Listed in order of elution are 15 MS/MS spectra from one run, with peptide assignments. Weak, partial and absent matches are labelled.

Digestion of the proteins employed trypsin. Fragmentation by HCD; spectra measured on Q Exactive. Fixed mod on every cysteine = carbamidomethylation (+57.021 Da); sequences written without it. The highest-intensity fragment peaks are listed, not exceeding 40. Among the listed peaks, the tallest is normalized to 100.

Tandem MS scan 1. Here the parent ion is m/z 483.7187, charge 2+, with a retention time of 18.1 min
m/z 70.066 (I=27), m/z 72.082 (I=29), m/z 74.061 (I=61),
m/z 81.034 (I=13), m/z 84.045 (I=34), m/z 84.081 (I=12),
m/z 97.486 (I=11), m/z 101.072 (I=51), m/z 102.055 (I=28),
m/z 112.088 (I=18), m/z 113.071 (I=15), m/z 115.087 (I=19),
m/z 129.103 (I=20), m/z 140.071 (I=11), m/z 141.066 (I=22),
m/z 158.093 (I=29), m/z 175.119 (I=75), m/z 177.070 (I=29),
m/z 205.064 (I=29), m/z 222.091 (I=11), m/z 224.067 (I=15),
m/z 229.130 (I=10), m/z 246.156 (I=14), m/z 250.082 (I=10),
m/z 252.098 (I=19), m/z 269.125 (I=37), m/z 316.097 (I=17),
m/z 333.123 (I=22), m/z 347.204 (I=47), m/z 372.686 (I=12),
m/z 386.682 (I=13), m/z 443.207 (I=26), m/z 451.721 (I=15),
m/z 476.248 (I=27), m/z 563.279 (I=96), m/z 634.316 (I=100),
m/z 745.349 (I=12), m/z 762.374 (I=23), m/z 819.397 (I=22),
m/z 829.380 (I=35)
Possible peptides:
  M[Oxidation]GQASE[Methyl]SAR (55%)
Identified fragments: 84.05: Q-NH3 immonium, 101.07: Q immonium, 112.09: R-NH3 immonium, 141.07: b2-CH4SO, 158.09: y1-NH3, 175.12: y1, 177.07: a2, 205.06: b2, 229.13: y2-NH3, 246.16: y2, 269.13: b3-CH4SO, 316.10: b3-NH3, 333.12: b3, 372.69: y7-H2O²⁺, 451.72: precursor-CH4SO²⁺, 476.25: y4, 563.28: y5, 634.32: y6, 745.35: y7-NH3, 762.37: y7, 819.40: y8

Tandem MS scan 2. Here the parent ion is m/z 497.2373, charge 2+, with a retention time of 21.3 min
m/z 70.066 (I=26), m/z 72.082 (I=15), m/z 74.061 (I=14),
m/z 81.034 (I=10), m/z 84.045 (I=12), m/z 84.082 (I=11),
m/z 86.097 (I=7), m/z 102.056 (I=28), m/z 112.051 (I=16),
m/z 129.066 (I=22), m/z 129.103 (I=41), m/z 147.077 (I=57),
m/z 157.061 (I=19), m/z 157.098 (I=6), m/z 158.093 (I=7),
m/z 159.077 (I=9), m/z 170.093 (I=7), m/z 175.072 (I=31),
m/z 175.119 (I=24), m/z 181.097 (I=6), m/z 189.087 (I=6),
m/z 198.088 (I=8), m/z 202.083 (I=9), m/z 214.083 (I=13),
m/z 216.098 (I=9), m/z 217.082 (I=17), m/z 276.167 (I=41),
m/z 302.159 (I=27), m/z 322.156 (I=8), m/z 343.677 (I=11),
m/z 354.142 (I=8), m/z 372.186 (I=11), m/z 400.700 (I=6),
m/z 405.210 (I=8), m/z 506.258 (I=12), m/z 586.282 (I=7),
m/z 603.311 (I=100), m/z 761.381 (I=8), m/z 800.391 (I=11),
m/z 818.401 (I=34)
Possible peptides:
  SSGGSEPPFK via the M+1 peak (35%)
  SGSGSEPPFK via the M+1 peak (25%)
  SSGNTEEIR via the M+1 peak (15%)
Identified fragments (best match): 70.07: P immonium, 84.05: E-H2O immonium, 84.08: K-NH3 immonium, 102.06: E immonium, 129.10: y1-H2O, 147.08: a2, 157.06: b2-H2O, 175.07: b2, 202.08: internal-SGG, 214.08: b3-H2O, 343.68: y6-H2O²⁺, 372.19: y7-H2O²⁺, 400.70: y8-H2O²⁺, 761.38: y7, 800.39: y8-H2O, 818.40: y8

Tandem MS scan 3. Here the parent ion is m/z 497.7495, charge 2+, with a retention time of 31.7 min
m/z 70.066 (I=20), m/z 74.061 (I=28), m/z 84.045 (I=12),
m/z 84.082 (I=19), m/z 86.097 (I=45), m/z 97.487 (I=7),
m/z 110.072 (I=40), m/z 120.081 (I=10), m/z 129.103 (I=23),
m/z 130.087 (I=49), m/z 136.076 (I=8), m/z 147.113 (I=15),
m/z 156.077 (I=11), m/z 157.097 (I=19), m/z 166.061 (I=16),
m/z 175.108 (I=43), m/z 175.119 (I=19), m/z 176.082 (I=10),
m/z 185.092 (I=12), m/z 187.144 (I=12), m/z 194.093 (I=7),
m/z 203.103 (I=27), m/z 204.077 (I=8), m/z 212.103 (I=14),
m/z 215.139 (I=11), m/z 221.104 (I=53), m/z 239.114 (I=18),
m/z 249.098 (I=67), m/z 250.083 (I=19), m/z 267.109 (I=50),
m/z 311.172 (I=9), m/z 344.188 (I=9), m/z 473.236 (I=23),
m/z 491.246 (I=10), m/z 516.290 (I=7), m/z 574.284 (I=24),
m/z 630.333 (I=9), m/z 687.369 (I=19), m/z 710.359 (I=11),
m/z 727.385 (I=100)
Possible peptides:
  EHPNVQNR via the M+1 peak (98%)
Chemical formula: C40H64N16O14
Theoretical neutral mass: 992.4788 Da
Share of listed intensity explained: 40%
Bonds covered: 4 of 7
Stretches of unproven order: E1-H2, V5-N7
Identified fragments: 70.07: P immonium, 84.05: E-H2O immonium, 110.07: H immonium, 175.12: y1, 239.11: a2, 249.10: b2-H2O, 267.11: b2, 311.17: internal-PNV, 516.29: y4, 630.33: y5, 710.36: y6-NH3, 727.39: y6

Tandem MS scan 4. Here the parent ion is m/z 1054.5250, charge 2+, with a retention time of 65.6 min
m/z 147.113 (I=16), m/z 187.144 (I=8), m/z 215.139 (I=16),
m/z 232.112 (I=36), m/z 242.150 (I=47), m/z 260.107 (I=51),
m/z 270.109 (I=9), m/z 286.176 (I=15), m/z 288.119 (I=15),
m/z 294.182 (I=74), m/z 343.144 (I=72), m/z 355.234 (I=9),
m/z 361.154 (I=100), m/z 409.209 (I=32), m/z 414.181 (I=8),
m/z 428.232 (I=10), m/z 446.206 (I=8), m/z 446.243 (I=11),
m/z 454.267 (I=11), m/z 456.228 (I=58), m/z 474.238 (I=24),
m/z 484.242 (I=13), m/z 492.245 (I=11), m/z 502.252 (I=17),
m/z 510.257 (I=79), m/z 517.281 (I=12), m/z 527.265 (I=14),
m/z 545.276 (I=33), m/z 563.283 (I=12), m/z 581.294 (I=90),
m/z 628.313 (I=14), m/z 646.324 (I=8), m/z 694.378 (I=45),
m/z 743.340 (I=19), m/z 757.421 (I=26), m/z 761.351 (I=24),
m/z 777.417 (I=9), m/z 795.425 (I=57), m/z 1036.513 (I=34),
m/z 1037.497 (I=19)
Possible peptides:
  LQIACDENYKDPTNLQGK via the M+1 peak (40%)
Identified fragments: 147.11: y1, 242.15: b2, 355.23: b3, 757.42: y7

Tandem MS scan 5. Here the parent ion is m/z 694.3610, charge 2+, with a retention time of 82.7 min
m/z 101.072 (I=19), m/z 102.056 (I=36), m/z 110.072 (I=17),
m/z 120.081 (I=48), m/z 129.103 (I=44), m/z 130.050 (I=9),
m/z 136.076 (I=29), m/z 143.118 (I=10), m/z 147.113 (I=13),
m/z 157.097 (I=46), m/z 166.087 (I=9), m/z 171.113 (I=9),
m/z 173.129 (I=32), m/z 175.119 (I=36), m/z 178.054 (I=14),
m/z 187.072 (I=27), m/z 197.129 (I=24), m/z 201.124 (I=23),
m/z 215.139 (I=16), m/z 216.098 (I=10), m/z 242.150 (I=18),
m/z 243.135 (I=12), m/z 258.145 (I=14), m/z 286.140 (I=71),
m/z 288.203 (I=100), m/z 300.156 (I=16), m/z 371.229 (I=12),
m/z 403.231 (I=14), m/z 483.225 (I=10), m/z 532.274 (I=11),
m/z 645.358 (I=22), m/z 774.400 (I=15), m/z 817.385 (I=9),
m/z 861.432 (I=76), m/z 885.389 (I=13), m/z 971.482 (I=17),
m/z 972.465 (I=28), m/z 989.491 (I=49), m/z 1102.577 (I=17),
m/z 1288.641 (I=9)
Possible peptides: none found

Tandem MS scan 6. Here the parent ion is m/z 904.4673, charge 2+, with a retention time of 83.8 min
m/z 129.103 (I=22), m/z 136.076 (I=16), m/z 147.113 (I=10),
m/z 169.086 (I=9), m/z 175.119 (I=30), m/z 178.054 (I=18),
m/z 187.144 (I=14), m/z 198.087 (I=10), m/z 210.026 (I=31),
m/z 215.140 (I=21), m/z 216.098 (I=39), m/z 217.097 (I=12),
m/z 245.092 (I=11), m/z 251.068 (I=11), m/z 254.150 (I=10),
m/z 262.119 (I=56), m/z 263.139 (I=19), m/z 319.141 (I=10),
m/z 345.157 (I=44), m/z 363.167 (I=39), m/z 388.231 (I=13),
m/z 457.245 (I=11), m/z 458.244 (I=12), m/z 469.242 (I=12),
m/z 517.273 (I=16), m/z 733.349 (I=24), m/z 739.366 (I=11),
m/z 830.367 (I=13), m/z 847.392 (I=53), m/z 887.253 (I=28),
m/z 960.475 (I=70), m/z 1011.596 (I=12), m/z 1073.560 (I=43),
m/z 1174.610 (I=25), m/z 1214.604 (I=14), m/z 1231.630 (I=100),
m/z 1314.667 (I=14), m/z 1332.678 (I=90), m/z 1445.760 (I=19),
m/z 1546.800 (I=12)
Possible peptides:
  FNTLTGSRLSE[Methyl]AEVNR (60%)
  FNTLTGSR[Methyl]LSEAEVNR (20%)
  FNTLTGSRLSEAE[Methyl]VNR (5%)
These differ only in where the modification sits.
Identified fragments (best match): 175.12: y1, 187.14: internal-TL-CO, 198.09: internal-NT-H2O, 215.14: internal-TL, 216.10: internal-NT, 245.09: b2-NH3, 262.12: b2, 345.16: b3-H2O, 363.17: b3, 388.23: y3, 457.25: y8-H2O²⁺, 458.24: b4-H2O, 517.27: y4, 1174.61: y10, 1214.60: y11-NH3, 1231.63: y11, 1314.67: y12-H2O, 1332.68: y12, 1445.76: y13, 1546.80: y14

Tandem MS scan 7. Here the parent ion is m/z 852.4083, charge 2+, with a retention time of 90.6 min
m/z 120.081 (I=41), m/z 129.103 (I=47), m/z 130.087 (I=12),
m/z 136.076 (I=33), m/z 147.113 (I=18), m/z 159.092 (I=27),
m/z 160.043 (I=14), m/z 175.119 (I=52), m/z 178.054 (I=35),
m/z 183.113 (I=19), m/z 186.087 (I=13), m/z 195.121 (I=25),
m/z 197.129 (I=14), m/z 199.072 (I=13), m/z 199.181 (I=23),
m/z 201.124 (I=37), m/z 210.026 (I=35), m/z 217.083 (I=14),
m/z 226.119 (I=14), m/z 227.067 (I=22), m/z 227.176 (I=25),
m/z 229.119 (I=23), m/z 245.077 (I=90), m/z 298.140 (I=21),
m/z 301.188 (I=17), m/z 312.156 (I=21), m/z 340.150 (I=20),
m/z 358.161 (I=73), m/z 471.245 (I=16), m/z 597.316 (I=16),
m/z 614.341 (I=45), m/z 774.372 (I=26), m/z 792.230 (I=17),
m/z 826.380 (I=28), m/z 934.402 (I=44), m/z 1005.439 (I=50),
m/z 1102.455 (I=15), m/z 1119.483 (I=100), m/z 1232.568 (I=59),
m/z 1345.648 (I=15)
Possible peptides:
  EDILLNACCPGWVR via the M+1 peak (99%)
Chemical formula: C73H115N21O22S2
Theoretical neutral mass: 1701.7967 Da
Share of listed intensity explained: 65%
Bonds covered: 9 of 13
Stretches of unproven order: E1-D2, P10-V13
Identified fragments: 159.09: W immonium, 175.12: y1, 186.09: internal-NA, 199.18: internal-IL-CO, 201.12: internal-DI-CO, 217.08: a2, 227.07: b2-H2O, 227.18: internal-IL, 229.12: internal-DI, 245.08: b2, 340.15: b3-H2O, 358.16: b3, 471.25: b4, 597.32: y5-NH3, 614.34: y5, 774.37: y6, 934.40: y7, 1005.44: y8, 1102.46: y9-NH3, 1119.48: y9, 1232.57: y10, 1345.65: y11

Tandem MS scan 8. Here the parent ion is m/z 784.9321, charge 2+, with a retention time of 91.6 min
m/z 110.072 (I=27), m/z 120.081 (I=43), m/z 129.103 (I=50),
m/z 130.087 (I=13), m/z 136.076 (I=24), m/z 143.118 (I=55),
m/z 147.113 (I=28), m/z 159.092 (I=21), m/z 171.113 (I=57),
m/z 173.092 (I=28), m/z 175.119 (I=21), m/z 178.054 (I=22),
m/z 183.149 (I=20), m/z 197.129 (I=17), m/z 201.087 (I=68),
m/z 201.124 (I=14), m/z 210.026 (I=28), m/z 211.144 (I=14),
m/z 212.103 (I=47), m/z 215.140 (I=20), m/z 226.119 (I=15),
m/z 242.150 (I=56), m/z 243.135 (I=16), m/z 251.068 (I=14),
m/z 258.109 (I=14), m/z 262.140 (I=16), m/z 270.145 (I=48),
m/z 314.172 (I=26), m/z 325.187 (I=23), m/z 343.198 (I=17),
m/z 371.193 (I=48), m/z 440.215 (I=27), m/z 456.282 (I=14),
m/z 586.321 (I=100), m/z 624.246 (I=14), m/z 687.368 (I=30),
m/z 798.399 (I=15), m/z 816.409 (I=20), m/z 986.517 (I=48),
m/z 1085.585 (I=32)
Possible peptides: unknown

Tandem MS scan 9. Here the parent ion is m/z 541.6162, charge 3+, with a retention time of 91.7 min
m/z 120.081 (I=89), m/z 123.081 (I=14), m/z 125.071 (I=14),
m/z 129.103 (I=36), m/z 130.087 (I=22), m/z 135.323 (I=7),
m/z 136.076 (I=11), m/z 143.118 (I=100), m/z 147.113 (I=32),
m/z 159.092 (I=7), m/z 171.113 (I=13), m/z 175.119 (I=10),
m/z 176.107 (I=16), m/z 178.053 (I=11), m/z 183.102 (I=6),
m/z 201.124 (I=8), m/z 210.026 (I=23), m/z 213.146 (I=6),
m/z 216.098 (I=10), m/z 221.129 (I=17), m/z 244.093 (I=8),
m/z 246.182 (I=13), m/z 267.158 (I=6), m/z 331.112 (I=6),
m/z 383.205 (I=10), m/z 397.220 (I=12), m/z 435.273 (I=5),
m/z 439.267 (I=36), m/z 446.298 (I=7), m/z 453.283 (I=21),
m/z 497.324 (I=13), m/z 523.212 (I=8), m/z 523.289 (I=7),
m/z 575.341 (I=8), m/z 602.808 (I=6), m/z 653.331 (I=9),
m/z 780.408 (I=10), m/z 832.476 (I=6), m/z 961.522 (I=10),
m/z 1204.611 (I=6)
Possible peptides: unassigned

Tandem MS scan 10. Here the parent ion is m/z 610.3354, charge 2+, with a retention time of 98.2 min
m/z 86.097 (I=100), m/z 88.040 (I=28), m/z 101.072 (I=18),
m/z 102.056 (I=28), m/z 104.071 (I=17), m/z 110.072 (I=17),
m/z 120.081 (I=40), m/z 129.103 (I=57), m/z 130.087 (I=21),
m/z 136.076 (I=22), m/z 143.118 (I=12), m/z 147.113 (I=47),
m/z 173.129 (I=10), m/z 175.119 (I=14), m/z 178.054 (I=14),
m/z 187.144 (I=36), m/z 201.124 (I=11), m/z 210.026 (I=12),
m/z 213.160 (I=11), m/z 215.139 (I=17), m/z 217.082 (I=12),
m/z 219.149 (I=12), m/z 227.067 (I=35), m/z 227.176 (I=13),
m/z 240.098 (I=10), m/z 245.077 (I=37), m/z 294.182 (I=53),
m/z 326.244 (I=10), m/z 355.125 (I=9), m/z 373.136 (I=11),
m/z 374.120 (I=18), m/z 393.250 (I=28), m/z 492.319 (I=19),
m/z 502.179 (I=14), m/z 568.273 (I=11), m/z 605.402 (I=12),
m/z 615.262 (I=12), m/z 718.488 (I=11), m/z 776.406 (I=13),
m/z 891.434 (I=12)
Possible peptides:
  TLIDSWLQSR via the M+1 peak (55%)
Identified fragments: 86.10: L/I immonium, 88.04: D immonium, 101.07: Q immonium, 175.12: y1, 187.14: a2, 215.14: b2, 776.41: y6, 891.43: y7

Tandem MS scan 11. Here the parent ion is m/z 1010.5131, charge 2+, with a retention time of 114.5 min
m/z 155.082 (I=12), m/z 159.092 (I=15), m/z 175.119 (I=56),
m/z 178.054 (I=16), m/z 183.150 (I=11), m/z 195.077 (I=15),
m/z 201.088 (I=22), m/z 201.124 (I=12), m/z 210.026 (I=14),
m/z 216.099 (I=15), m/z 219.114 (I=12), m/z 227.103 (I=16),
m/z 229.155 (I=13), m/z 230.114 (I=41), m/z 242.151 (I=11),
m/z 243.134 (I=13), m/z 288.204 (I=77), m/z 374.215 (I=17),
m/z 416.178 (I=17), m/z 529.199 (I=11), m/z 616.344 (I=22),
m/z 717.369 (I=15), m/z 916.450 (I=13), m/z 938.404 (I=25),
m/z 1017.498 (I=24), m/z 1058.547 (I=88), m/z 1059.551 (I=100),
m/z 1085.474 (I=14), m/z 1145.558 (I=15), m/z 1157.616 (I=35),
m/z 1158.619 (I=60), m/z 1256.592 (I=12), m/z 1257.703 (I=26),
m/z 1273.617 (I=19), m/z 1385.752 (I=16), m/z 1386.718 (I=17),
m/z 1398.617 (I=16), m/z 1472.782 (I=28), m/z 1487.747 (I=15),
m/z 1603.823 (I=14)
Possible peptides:
  EAIFATLQQTANDLEAQR via the M+1 peak (99%)
Chemical formula: C86H139N25O31
Theoretical neutral mass: 2018.0069 Da
Share of listed intensity explained: 22%
Bonds covered: 9 of 17
Stretches of unproven order: E1-A2, I3-A5, T6-L7, A11-D13, L14-E15, A16-Q17
Identified fragments: 175.12: y1, 201.09: b2, 374.22: y3, 616.34: y5, 916.45: y8, 1017.50: y9, 1145.56: y10, 1256.59: y11-NH3, 1273.62: y11, 1487.75: y13

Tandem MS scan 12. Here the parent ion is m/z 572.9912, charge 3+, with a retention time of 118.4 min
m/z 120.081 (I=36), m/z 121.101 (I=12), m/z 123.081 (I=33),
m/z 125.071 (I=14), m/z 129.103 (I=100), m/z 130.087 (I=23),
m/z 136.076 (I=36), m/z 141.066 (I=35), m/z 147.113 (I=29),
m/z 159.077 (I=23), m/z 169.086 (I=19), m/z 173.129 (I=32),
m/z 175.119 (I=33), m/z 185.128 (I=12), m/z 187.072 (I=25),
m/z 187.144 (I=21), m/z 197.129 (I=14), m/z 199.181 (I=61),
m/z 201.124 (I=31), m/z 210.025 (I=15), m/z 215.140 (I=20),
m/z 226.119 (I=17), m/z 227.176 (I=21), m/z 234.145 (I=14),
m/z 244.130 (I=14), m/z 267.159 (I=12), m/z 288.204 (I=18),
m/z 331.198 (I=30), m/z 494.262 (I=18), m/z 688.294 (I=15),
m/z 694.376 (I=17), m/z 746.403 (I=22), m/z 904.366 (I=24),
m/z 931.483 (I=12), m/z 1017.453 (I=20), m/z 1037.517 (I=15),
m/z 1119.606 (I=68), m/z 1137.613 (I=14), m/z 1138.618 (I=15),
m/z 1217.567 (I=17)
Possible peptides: no peptide assigned

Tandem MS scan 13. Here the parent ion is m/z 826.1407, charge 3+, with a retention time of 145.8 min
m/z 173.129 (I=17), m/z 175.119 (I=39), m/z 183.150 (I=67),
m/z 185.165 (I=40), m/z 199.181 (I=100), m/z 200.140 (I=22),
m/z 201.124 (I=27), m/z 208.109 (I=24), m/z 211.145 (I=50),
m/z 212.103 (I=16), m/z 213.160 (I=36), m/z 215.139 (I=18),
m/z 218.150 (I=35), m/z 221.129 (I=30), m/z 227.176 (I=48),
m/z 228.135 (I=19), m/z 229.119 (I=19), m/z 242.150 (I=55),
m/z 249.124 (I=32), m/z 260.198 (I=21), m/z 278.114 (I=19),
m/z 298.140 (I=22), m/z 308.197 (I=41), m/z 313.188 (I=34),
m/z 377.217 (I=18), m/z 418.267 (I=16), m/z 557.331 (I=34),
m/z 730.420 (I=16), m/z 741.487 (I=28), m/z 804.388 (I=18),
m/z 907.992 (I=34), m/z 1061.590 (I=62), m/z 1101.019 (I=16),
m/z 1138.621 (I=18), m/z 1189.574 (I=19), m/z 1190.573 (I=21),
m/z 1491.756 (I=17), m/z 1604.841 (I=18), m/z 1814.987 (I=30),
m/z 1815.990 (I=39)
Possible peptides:
  LLQPPLPILQNEGNWPLLTVAK and a sodium ion in place of a proton (+21.982 Da), position not fixed by the fragments (40%)
Identified fragments: 199.18: a2, 200.14: y2-H2O, 201.12: y2-NH3, 218.15: y2, 227.18: b2, 308.20: internal-PPL, 418.27: y4, 741.49: y7, 907.99: y16²⁺, 1061.59: y19²⁺, 1491.76: y13, 1604.84: y14, 1814.99: y16, 1815.99: y16+i

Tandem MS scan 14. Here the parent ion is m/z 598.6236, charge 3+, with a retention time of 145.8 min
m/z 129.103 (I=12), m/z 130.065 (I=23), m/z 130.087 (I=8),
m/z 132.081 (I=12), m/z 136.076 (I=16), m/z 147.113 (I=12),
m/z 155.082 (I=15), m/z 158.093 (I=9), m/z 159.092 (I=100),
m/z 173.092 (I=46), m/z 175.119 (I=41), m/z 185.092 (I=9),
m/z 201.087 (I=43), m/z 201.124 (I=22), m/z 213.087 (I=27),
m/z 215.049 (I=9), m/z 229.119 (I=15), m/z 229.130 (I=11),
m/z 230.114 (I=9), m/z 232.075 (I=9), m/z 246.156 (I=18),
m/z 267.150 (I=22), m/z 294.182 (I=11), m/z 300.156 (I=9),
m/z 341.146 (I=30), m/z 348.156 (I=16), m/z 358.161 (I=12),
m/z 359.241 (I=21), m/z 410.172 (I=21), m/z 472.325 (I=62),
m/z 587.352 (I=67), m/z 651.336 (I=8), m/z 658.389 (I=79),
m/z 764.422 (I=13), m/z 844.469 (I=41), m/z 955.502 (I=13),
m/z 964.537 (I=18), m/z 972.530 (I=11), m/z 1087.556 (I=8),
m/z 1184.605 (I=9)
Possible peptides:
  AEFFN[Deamidated]PDQWADLLAR (90%)
Chemical formula: C83H116N20O25
Theoretical neutral mass: 1792.8420 Da
Share of listed intensity explained: 79%
Bonds covered: 12 of 14
Stretches of unproven order: A1-E2, F4-N5
Identified fragments: 158.09: y1-NH3, 159.09: W immonium, 173.09: a2, 175.12: y1, 185.09: internal-N[Deamidated]P-CO, 201.09: b2, 201.12: internal-DL-CO, 213.09: internal-N[Deamidated]P, 229.12: internal-DL, 229.13: y2-NH3, 246.16: y2, 294.18: y5²⁺, 300.16: internal-ADL, 341.15: internal-PDQ, 348.16: b3, 359.24: y3, 410.17: internal-FFN[Deamidated], 472.33: y4, 587.35: y5, 658.39: y6, 844.47: y7, 955.50: y8-NH3, 972.53: y8, 1087.56: y9, 1184.61: y10

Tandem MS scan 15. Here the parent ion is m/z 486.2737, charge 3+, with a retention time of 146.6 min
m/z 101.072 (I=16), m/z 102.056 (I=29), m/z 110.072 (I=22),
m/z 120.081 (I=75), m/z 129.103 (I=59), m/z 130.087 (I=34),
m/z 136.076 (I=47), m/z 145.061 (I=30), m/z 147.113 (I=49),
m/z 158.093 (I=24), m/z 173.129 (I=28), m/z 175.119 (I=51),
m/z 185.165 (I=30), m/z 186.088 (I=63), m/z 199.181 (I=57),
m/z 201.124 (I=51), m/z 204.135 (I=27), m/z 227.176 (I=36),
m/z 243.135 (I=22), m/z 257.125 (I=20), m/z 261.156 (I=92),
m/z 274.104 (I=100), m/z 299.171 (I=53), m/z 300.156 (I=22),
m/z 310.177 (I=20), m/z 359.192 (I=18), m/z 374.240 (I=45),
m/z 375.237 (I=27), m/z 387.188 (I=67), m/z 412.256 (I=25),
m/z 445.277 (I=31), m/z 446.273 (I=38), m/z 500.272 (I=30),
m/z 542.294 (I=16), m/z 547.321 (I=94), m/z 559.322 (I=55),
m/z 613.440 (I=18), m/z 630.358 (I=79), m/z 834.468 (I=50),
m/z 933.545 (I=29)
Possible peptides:
  SGE[Methyl]VLVDLANALGGK (30%)
Identified fragments: 129.10: y1-H2O, 130.09: y1-NH3, 145.06: b2, 147.11: y1, 204.14: y2, 257.13: internal-ANA, 261.16: y3, 299.17: internal-LAN, 300.16: internal-GE[Methyl]V, 359.19: a4, 374.24: y4, 387.19: b4, 445.28: y5, 500.27: b5, 542.29: y6-NH3, 559.32: y6, 630.36: y7